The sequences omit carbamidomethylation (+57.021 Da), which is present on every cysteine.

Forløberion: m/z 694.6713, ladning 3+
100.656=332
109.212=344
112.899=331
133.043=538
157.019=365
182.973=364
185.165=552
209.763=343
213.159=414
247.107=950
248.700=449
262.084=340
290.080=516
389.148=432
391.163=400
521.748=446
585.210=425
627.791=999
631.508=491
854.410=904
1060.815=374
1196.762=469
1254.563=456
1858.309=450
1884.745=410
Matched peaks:
* 133.04 = immonium C(cam)
* 185.17 = a2
* 213.16 = b2
* 389.15 = CEV internal
* 521.75 = y9++
* 627.79 = y11++
* 854.41 = y7
* 1254.56 = y11
What it could be:
* VLCEVLNPDSTPHETNTR - 60%
* something unlisted - 40%
Measured neutral mass: 2080.992 Da

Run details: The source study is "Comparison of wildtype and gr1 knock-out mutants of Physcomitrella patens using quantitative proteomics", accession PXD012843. Material from Physcomitrium patens was analysed. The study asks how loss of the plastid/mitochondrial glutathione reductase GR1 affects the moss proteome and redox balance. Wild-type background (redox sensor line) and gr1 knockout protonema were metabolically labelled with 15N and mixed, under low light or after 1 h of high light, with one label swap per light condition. Experimental condition: material: protonema; treatment: low light; mixed genotypes: wild type background (plastid roGFP2 sensor line) and gr1 knockout. The peptides come from proteins digested with trypsin. Spectra were recorded on Q Exactive using HCD fragmentation.